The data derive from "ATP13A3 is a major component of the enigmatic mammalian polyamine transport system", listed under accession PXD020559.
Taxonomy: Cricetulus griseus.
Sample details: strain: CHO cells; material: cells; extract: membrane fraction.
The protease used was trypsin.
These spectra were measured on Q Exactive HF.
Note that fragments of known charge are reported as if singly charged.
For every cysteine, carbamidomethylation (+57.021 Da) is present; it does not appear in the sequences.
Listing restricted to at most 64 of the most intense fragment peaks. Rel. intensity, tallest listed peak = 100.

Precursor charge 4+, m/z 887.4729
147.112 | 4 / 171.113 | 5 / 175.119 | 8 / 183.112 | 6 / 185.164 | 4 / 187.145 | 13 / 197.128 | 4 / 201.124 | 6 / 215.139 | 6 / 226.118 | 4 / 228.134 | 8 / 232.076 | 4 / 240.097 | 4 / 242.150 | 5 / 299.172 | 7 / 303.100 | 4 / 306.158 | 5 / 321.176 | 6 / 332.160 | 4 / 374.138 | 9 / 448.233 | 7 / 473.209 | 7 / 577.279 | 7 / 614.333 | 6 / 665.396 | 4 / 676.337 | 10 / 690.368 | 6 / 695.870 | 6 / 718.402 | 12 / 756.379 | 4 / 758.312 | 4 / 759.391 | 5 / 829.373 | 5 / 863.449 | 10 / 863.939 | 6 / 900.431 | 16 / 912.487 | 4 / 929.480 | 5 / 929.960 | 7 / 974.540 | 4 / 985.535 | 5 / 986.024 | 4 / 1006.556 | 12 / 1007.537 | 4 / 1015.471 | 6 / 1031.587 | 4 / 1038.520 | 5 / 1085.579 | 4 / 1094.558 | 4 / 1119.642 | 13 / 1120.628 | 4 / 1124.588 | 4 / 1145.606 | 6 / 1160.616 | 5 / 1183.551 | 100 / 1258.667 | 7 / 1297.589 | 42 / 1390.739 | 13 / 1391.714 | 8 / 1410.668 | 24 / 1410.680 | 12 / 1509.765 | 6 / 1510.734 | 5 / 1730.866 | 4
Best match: KTYITTALGGLIGAIGSAYSVVLNPADSHVEAMAR, probability 90%
Chemical formula: C157H256N42O49S
Calculated mass: 3545.8552 Da
Error: +2.1 ppm
Intensity explained: 52%
Bonds covered: 12 of 34
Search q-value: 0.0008
Measured neutral mass: 3545.862 Da
Identified fragments:
- y1, 175.119
- y4, 448.233
- y5, 577.279
- y6, 676.337
- y8, 900.431
- y9, 1015.471
- y11, 1183.551
- y12, 1297.589
- y13, 1410.680
- y17++, 929.960
- b10, 1006.556
- b11, 1119.642
- LG internal, 171.113
- IT-CO internal, 187.145
- IT-H2O internal, 197.128
- IT internal, 215.139
- LN internal, 228.134
- ALG internal, 242.150
- ALGG internal, 299.172